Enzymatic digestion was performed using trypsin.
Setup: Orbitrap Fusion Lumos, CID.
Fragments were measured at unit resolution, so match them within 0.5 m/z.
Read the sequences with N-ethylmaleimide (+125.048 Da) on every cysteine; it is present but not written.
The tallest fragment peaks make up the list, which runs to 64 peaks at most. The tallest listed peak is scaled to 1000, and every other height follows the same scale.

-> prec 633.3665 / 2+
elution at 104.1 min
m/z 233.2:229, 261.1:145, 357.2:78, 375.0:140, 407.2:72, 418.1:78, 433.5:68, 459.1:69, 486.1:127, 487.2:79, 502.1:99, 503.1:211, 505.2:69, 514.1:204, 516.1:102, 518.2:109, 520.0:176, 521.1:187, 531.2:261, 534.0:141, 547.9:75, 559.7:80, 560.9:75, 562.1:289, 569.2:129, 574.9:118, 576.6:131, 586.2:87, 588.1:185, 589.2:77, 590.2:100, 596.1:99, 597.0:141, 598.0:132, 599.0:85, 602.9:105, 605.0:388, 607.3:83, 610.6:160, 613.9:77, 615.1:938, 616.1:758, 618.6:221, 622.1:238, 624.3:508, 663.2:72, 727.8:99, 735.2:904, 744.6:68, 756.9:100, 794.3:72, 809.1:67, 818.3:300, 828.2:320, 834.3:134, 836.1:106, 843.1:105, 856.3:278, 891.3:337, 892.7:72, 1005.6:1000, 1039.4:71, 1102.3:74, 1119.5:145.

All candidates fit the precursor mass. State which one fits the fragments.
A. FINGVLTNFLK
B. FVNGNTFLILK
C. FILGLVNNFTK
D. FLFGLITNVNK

Candidate A.

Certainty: firm, 99%
Annotated peaks: 233.2 [a2]; 261.1 [b2]; 357.2 [b3-H2O]; 375.0 [b3]; 407.2 [y3]; 514.1 [b5-NH3]; 521.1 [y4]; 531.2 [b5]; 559.7 [y10(2+)]; 622.1 [y5]; 624.3 [prec-H2O(2+)]; 735.2 [y6]; 834.3 [y7]; 891.3 [y8]; 1005.6 [y9]; 1102.3 [b10-NH3]; 1119.5 [b10]